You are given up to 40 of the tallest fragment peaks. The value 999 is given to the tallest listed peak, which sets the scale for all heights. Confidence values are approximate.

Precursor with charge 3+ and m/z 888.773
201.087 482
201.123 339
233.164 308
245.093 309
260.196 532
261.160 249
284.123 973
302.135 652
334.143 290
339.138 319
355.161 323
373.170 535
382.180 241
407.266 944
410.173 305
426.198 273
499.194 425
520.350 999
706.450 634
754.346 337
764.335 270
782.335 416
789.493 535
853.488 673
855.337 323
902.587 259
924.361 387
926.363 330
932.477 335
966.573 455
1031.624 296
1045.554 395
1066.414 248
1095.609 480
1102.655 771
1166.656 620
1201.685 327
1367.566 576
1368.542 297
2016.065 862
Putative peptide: ATEAAGSGHPTSC[Carbamidomethyl]ASLAEIM[Oxidation]SVLFLK
Confidence: fairly confident, 90%
Modified residues: carbamidomethylation on C13 and oxidation on M20; Calculated mass: 2663.2935 Da; Intensity explained: 69%; Cleavages seen: 11 of 25; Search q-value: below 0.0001; Measured neutral mass: 2663.297 Da; Order not shown by the fragments: A1-E3, A5-H9, P10-L16, S21-V22, L25-K26
Fragment assignments:
* 260.196 = y2
* 407.266 = y3
* 520.350 = y4
* 706.450 = y6
* 853.488 = y7
* 966.573 = y8
* 1095.609 = y9
* 1166.656 = y10
* 302.135 = b3
* 373.170 = b4
* 782.335 = b9
* 789.493 = y7-CH4SO
* 1102.655 = y10-CH4SO
* 284.123 = b3-H2O
* 355.161 = b4-H2O
* 426.198 = b5-H2O
* 764.335 = b9-H2O
* 1367.566 = b15-H2O
* 754.346 = a9
* 201.087 = int EA
* 201.123 = int SL
* 233.164 = int LF-CO
* 261.160 = int LF
* 334.143 = int M[Oxidation]SV

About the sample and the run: Taxon: Schistosoma mansoni. The sample: material: male head; time: adult, 45 days after mouse infection; sex: male. Digestion of the proteins employed trypsin.